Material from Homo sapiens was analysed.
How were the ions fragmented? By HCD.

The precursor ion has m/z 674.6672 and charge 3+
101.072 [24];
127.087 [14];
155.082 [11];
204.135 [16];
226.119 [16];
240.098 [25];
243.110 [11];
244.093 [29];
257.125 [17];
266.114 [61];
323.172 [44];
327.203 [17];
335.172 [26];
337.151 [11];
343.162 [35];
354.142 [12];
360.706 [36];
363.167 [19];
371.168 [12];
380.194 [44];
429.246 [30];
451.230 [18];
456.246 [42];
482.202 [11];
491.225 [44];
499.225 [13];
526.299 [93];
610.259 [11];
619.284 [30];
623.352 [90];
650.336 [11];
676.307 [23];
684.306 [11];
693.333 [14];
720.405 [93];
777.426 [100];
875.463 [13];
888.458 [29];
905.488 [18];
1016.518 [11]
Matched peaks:
204.14  y(2)
429.25  y(4)
526.30  y(5)
623.35  y(6)
720.41  y(7)
360.71  y(7)^2
777.43  y(8)
905.49  y(9)
266.11  b(3)
363.17  b(4)
491.23  b(5)
619.28  b(6)
676.31  b(7)
888.46  y(9)-17
1016.52  y(10)-17
335.17  a(4)
127.09  internal-GP-28
155.08  internal-GP
226.12  internal-PQ
243.11  internal-QGG
257.13  internal-QQ
323.17  internal-PPQ
371.17  internal-QQGG
380.19  internal-GPPQ
451.23  internal-PPQQ
101.07  Q immonium
What it could be:
1. (-17.03)-QGPPQQGGQQQQGPPPPQGK: very high
Chemical formula: C86H132N28O29
Monoisotopic mass: 2020.9715 Da
Precursor error: +4.1 ppm
Explained intensity: 78%
Protein match: Salivary acidic proline-rich phosphoprotein 1/2 (PRH1, P02810)
Location: 71-90
Order taken from the database: Q1-P3, G8-Q11, P17-Q18, G19-K20